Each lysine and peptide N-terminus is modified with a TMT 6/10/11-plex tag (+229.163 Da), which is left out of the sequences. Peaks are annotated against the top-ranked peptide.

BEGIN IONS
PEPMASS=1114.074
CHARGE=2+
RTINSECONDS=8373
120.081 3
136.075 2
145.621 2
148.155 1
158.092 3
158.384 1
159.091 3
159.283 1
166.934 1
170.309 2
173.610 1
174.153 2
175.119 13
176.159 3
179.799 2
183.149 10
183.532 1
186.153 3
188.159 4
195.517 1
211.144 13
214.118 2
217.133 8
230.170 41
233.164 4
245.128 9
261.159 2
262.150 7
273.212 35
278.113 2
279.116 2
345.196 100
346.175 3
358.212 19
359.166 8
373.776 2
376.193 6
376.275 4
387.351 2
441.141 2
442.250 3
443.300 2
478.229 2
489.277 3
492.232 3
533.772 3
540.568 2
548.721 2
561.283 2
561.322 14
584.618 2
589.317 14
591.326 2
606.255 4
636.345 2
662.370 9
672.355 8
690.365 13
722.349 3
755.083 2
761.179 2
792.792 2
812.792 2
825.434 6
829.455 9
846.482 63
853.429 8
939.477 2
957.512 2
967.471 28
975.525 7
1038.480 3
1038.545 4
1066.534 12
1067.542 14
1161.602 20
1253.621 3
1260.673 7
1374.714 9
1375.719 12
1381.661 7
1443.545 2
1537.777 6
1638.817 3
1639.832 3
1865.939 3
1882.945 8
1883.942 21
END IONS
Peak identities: 175.12 y1 +R, 262.15 y2 +S, 376.19 y3 +N, 489.28 y4 +L, 636.35 y5 +F, 846.48 y7 +PL, 975.53 y8 +E, 1161.60 y9 +W, 1260.67 y10 +V, 1374.71 y11 +N, 1537.78 y12 +Y, 1638.82 y13 +T, 1882.95 y15 +PF, 345.20 b1 +D, 442.25 b2 +P, 589.32 b3 +F, 690.37 b4 +T, 853.43 b5 +Y, 967.47 b6 +N, 1066.53 b7 +V, 1381.66 b9 +WE, 158.09 y1-NH3, 359.17 y3-NH3, 829.46 y7-NH3, 957.51 y8-H2O, 672.36 b4-H2O, 561.32 a3, 662.37 a4, 825.43 a5, 939.48 a6, 1038.55 a7, 183.15 PL-CO internal, 211.14 PL internal, 214.12 NV internal, 217.13 PF-CO internal, 233.16 LF-CO internal, 245.13 PF internal, 261.16 LF internal, 278.11 YN internal, 346.18 PFT internal, 358.21 PLF internal, 478.23 TYNV internal, 722.35 PFTYNV internal, 120.08 imm. F, 136.08 imm. Y, 159.09 imm. W, 230.17 cleaved tag, 1067.54 b7 isotope, 1375.72 y11 isotope, 1639.83 y13 isotope
Plausible peptides:
#1 DPFTYNVWEPLFLNSR (secure)
Molecular formula: C103[13C]4H152N23[15N]O28
Share of listed intensity explained: 81%
Stretches of unproven order: P10-L11

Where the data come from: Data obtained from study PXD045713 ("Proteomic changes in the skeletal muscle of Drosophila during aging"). The origin of the sample is Drosophila melanogaster. Sample details: run type: fraction series; strain: w1118; material: thorax (skeletal muscle), male; mixed conditions: age 1 week and 8 weeks; fraction: 8. Digestion: trypsin. MS/MS on Orbitrap Fusion, fragmentation by HCD.